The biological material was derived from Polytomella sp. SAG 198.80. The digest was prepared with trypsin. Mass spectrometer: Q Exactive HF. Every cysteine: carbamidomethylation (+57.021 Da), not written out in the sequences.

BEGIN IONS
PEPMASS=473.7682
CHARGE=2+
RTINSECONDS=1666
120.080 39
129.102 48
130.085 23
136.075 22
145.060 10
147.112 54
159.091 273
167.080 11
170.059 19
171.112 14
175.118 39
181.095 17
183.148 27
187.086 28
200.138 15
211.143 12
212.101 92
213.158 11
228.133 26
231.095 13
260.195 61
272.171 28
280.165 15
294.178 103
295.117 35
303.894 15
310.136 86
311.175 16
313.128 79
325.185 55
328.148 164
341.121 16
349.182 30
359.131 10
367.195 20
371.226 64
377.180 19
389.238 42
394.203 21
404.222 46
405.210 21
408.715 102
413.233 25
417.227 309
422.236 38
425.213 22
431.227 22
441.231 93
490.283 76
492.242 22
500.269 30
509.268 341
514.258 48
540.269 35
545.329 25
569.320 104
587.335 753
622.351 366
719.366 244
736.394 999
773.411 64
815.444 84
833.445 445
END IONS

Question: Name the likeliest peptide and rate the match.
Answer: LPNLSQFK
Assignment confidence: almost certain
Alternatives: none in contention

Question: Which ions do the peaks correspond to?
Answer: y1 at 147.112 | y2 at 294.178 | y3 at 422.236 | y4 at 509.268 | y5 at 622.351 | y6 at 736.394 | y7 at 833.445 | y7++ at 417.227 | b2 at 211.143 | b3 at 325.185 | y1-H2O at 129.102 | y1-NH3 at 130.085 | y3-NH3 at 405.210 | y4-NH3 at 492.242 | y6-NH3 at 719.366 | y7-NH3++ at 408.715 | a2 at 183.148 | int NL-CO at 200.138 | int PN at 212.101 | int NL at 228.133 | immonium F at 120.080

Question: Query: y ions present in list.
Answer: y1, y2, y3, y4, y5, y6 and y7.